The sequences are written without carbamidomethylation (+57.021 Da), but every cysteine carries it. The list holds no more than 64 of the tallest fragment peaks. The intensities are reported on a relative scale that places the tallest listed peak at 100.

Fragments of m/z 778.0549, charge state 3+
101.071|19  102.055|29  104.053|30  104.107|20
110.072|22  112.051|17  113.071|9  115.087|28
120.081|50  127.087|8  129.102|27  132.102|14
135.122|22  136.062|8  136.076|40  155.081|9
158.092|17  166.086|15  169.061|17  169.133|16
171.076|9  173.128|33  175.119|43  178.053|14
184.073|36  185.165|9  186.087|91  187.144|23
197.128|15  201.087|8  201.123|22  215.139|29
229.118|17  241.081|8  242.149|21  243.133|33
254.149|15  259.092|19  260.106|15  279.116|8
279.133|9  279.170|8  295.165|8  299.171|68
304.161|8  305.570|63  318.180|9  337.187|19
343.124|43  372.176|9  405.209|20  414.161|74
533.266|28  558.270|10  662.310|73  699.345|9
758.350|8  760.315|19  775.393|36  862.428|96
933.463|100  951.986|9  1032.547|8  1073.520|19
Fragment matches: 175.119 y1, 304.161 y2, 405.209 y3, 533.266 y4, 662.310 y5, 775.393 y6, 862.428 y7, 933.463 y8, 186.087 b2, 299.171 b3, 558.270 b5, 758.350 b7, 1073.520 y9-NH3, 169.061 b2-NH3, 158.092 a2, 173.128 SL-CO internal, 201.087 AE internal, 201.123 SL internal, 215.139 EI-CO internal, 241.081 EE-H2O internal, 243.133 EI internal, 259.092 EE internal, 260.106 MQ internal, 372.176 EIE internal, 101.071 imm. Q, 102.055 imm. E, 104.053 imm. M
Call: ANLMQAEIEELR(cit)ASLEQTER
Reliability: 90%
Other candidates: none in contention
Intensity explained: 54%; Species: Mus musculus; Precursor neutral mass: 2331.143 Da; Stretches of unproven order: A1-N2, M4-Q5, A6-E7, I8-R12

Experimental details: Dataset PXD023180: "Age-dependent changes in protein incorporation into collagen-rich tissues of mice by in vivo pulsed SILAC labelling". Source organism: Mus musculus. Experimental condition: treatment: pulsed SILAC heavy lysine diet. Protease: trypsin. Ion dissociation was performed by HCD.